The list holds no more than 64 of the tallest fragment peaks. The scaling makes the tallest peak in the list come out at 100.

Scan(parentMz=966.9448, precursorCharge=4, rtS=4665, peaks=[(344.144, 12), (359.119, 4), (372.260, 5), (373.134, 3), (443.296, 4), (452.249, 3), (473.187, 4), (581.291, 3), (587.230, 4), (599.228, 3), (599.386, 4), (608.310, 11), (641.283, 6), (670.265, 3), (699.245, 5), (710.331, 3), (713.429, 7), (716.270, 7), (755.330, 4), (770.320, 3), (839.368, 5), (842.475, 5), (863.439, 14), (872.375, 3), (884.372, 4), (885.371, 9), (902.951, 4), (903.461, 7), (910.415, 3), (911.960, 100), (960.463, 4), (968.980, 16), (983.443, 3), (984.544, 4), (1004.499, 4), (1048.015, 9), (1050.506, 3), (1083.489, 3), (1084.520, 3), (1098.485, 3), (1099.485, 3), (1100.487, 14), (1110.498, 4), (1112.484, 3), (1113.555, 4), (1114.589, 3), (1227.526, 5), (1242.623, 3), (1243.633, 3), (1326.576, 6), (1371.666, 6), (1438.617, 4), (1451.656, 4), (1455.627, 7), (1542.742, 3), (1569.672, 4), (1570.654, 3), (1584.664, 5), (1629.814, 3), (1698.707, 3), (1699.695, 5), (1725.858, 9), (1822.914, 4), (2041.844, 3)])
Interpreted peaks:
372.260,y3
443.296,y4
599.386,y6
713.429,y7
842.475,y8
984.544,y10
1242.623,y12
1371.666,y13
1725.858,y17
863.439,y17++
1822.914,y18
911.960,y18++
608.310,y18+++
968.980,y19++
1004.499,y20++
1048.015,y21++
344.144,b3
473.187,b4
587.230,b5
716.270,b6
1100.487,b9
1326.576,b11
1455.627,b12
1584.664,b13
1698.707,b14
885.371,b15++
2041.844,b18
902.951,y18-H2O++
960.463,y19-NH3++
699.245,b6-NH3
359.119,internal-DEN
373.134,internal-ENE
452.249,internal-PPSGI
581.291,internal-PPSGIE
599.228,internal-PEEEN
670.265,internal-PEEENA
903.461,y18-H2O++ isotope
1243.633,y12 isotope
Shortlist: {"DLDENEVERPEEENASANPPSGIEEEAAENGVAKPK picked at isotope +1": 0.80, "DLDENEVERPEEEN(+0.98)ASANPPSGIEEEAAENGVAKPK": 0.10}
Organism: Mus musculus

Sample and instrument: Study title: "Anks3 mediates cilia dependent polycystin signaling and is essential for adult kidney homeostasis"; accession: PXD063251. Sample from Mus musculus. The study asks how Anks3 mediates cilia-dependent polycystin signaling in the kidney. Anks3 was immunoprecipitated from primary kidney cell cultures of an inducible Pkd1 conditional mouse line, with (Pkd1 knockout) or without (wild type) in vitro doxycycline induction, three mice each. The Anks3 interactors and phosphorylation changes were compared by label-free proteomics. Conditions of this sample: strain: Pkd1 flox/flox; Pax8rtTA; TetOCre; material: primary kidney cell culture; extract: anti-Anks3 immunoprecipitate, 75 kDa gel band. Digested with trypsin. What were the spectra measured on? Q Exactive Plus.